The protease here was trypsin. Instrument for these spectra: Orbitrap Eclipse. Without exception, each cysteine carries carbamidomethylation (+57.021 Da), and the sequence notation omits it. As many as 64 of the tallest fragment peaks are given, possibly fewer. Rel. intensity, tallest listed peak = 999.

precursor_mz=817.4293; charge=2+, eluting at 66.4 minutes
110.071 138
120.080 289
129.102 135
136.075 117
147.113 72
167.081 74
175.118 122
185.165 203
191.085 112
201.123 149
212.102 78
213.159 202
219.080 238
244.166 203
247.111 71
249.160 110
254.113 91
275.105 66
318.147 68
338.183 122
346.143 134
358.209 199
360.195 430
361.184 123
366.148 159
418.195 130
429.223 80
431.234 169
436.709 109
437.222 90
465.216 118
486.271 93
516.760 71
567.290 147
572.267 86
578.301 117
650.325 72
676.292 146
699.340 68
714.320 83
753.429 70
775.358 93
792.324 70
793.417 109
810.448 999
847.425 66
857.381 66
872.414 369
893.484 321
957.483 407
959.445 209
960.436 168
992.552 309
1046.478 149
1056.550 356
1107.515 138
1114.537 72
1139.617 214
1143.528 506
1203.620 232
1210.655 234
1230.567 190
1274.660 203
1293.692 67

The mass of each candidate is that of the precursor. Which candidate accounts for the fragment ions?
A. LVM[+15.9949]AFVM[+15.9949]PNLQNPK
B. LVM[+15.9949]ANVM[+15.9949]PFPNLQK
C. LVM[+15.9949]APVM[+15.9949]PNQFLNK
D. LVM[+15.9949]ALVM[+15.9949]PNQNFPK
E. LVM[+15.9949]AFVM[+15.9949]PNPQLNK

A
How many b and y ions does each candidate match? 13 for A, 6 for B, 6 for C, 7 for D and 10 for E.

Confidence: confident, 99%
Fragment assignments: 120.080 = imm. F, 129.102 = y1-18, 147.113 = y1, 185.165 = a2, 213.159 = b2, 244.166 = y2, 318.147 = int. VM[+15.9949]A, 358.209 = y3, 360.195 = b3, 366.148 = int. M[+15.9949]AF, 431.234 = b4, 465.216 = int. VM[+15.9949]AF, 486.271 = y4, 567.290 = int. PNLQN, 578.301 = b5, 793.417 = y7-17, 810.448 = y7, 893.484 = y8-64, 957.483 = y8, 992.552 = y9-64, 1056.550 = y9, 1139.617 = y10-64, 1203.620 = y10, 1210.655 = y11-64, 1274.660 = y11